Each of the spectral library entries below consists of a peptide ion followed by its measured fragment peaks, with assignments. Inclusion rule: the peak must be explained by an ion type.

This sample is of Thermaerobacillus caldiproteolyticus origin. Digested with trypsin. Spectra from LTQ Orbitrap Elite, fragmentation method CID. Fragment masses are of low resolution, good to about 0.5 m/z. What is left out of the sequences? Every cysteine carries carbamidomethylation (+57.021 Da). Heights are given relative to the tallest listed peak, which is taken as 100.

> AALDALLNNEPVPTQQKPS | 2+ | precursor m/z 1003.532
555.4, 8 <b6>
587.4, 4 <y5>
668.5, 7 <b7>
768.3, 4 <y7-NH3>
785.4, 100 <y7>
786.4, 26 <y7 isotope>
879.4, 5 <b9-NH3>
981.5, 24 <y9>
982.7, 14 <y9 isotope>
1008.6, 4 <b10-NH3>
1025.5, 21 <b10>
1026.5, 7 <b10 isotope>
1110.6, 5 <y10>
1203.7, 5 <b12-H2O>
1204.6, 24 <b12-NH3>
1205.6, 8 <b12-NH3 isotope>
1221.7, 61 <b12>
1222.6, 38 <b12 isotope>
1224.8, 9 <y11>
1338.7, 15 <y12>
1339.8, 6 <y12 isotope>
1419.9, 4 <b14>
1675.8, 5 <b16>
1677.0, 4 <b16 isotope>
Confidence: confident, 99%

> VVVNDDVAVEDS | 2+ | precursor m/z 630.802
332.3, 8 <y3-H2O>
350.3, 11 <y3>
502.4, 6 <y5-H2O>
520.4, 11 <y5>
621.8, 100 <precursor-H2O++>
741.4, 16 <b7>
812.5, 13 <b8>
894.6, 5 <b9-NH3>
911.5, 43 <b9>
963.5, 7 <y9>
1040.5, 15 <b10>
1044.5, 6 <y10-H2O>
1062.4, 10 <y10>
Confidence: confident, 99%

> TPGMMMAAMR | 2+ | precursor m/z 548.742
171.3, 3 <a2>
199.2, 6 <b2>
238.2, 5 <b3-H2O>
256.2, 10 <b3>
306.2, 4 <y2>
359.2, 9 <a4 or y3-H2O>
369.2, 6 <b4-H2O>
377.2, 12 <y3>
387.2, 11 <b4>
388.2, 4 <b4 isotope>
448.3, 22 <y4>
449.4, 7 <y4 isotope>
498.4, 100 <y9++>
500.3, 8 <b5-H2O>
518.4, 9 <b5>
540.0, 32 <precursor-H2O++>
579.3, 39 <y5>
580.3, 11 <y5 isotope>
631.2, 6 <b6-H2O>
702.4, 4 <b7-H2O>
710.4, 65 <y6>
711.3, 16 <y6 isotope>
841.4, 13 <y7>
842.4, 5 <y7 isotope>
898.4, 45 <y8>
899.4, 16 <y8 isotope>
Confidence: confident, 99%